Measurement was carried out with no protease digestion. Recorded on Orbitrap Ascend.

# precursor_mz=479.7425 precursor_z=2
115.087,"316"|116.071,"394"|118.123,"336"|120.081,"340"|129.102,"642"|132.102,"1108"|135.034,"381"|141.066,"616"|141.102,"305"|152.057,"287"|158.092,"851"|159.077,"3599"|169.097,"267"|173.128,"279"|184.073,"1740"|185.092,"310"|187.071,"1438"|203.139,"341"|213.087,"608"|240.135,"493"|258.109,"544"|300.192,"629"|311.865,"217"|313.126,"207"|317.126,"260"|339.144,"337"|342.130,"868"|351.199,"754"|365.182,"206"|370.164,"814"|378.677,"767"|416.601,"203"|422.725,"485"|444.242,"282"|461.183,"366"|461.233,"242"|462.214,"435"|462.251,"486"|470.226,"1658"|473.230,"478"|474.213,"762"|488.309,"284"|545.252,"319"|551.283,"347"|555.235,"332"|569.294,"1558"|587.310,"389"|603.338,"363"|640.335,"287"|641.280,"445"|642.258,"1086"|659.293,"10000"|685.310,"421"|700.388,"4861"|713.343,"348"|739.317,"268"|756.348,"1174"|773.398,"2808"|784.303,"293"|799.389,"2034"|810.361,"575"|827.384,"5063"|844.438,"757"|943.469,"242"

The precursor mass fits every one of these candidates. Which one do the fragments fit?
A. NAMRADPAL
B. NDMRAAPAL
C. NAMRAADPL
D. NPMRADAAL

A, sequence NAMRADPAL. Ion types: b and y; matched: 12 for A, 9 for B, 7 for C and 8 for D.

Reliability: 99%
Labelled peaks: 132.102 (y1), 203.139 (y2), 300.192 (y3), 773.398 (y7), 844.438 (y8), 422.725 (y8^2), 317.126 (b3), 473.230 (b4), 659.293 (b6), 756.348 (b7), 378.677 (b7^2), 827.384 (b8), 641.280 (b6-H2O), 739.317 (b7-NH3), 370.164 (b7-NH3^2), 810.361 (b8-NH3), 158.092 (a2), 799.389 (a8), 141.102 (internal PA-CO), 169.097 (internal PA), 185.092 (internal DP-CO), 213.087 (internal DP), 474.213 (internal MRAD)
Likely interfering peptide: DAAPDEKVL (2+, m/z 479.25): 187.071 (b2), 258.109 (b3), 488.309 (y4), 603.338 (y5), 700.388 (y6)